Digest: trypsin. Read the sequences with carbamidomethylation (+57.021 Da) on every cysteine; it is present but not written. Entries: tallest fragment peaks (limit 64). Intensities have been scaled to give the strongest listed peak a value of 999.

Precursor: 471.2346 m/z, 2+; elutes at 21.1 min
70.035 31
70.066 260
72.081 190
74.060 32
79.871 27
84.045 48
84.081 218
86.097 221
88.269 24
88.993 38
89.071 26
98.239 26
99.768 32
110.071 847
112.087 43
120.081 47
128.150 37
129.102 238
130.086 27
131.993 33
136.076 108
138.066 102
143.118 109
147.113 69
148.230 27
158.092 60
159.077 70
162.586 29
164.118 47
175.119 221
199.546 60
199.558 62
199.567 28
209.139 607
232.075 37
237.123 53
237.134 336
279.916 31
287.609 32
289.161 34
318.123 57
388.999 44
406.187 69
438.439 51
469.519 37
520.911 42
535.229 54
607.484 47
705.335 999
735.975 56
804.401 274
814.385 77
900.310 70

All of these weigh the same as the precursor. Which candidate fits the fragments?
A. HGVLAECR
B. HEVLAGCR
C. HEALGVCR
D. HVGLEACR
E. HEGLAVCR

D

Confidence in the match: 99%
Fragment ions: 175.119 [y1] | 406.187 [y3] | 535.229 [y4] | 705.335 [y6] | 804.401 [y7] | 237.134 [b2] | 158.092 [y1-NH3] | 318.123 [y2-NH3] | 209.139 [a2] | 232.075 [AC internal] | 72.081 [V immonium] | 84.045 [E-H2O immonium] | 86.097 [L/I immonium] | 110.071 [H immonium] | 112.087 [R-NH3 immonium]